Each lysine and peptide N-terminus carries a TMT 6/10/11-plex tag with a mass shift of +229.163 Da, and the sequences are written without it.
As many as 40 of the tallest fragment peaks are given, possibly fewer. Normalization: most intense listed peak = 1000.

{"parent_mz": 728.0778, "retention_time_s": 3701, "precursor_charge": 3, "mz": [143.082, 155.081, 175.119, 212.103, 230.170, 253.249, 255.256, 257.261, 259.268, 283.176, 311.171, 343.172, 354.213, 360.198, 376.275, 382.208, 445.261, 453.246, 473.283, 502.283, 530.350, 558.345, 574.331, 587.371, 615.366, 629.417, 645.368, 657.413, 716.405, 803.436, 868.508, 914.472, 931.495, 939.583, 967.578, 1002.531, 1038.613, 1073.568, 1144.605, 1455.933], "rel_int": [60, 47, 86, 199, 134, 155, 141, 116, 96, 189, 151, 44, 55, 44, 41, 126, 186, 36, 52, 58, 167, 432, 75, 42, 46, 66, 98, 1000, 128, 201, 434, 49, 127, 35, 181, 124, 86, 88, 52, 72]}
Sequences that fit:
1) TNIVPGGVAAAAQSAATLNAR, probability 99%
Formula: C90[13C]4H161N28[15N]O30 | Share of listed intensity explained: 82% | Cleavages seen: 16 of 20 | Protein: SMP domain-containing protein (KIW84_063984, A0A9D5A5J4) | Protein positions: 176-196 | Protein's organism: Pisum sativum | Precursor neutral mass: 2181.212 Da
Assigned peaks: 175.119 [y1], 360.198 [y3], 473.283 [y4], 574.331 [y5], 645.368 [y6], 716.405 [y7], 803.436 [y8], 931.495 [y9], 1002.531 [y10], 1073.568 [y11], 1144.605 [y12], 445.261 [b2], 558.345 [b3], 657.413 [b4], 868.508 [b7], 967.578 [b8], 1038.613 [b9], 343.172 [y3-NH3], 914.472 [y9-NH3], 530.350 [a3], 629.417 [a4], 939.583 [a8], 143.082 [int. AA], 155.081 [int. PG], 212.103 [int. PGG], 311.171 [int. VPGG], 382.208 [int. PGGVA], 453.246 [int. PGGVAA], 230.170 [tag ion]

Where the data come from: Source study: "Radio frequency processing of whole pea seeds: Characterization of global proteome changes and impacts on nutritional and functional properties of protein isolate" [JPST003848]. Sample source (organism): Lathyrus oleraceus subsp. oleraceus. Conditions of this sample: material: seed protein isolate. Digestion of the proteins employed trypsin. Mass spectrometer: Q Exactive.